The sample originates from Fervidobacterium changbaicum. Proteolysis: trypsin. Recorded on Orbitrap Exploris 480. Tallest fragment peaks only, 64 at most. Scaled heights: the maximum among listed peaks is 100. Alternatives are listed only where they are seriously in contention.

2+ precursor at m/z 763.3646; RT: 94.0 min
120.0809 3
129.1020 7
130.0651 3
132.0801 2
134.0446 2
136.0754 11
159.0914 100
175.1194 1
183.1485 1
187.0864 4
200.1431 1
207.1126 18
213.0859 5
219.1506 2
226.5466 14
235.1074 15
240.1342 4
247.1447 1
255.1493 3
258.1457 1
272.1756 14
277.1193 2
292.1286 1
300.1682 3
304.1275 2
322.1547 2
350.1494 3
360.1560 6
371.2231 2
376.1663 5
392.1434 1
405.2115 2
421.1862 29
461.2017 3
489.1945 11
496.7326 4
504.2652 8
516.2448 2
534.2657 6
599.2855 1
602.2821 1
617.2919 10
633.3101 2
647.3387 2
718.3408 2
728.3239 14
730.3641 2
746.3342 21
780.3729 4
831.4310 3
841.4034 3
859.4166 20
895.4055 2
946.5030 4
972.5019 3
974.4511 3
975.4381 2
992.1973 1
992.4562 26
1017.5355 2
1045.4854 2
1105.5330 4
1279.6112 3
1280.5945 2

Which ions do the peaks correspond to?
134.0446: y1 +D
376.1663: y3 +EI
504.2652: y4 +K
633.3101: y5 +E
780.3729: y6 +F
895.4055: y7 +D
992.4562: y8 +P
496.7326: y8 2+
1105.5330: y9 +L
235.1074: b2 +AY
421.1862: b3 +W
534.2657: b4 +L
1279.6112: b10
974.4511: y8-H2O
975.4381: y8-NH3
207.1126: a2
213.0859: int PD
240.1342: int EK-H2O
258.1457: int EK
272.1756: int WL-CO
277.1193: int FE
300.1682: int WL
322.1547: int YW-CO
350.1494: int YW
360.1560: int PDF
392.1434: int DFE
405.2115: int FEK
489.1945: int PDFE
617.2919: int PDFEK
746.3342: int PDFEKE
120.0809: Imm-F
136.0754: Imm-Y
159.0914: Imm-W

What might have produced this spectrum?
AYWLPDFEKEID (99%)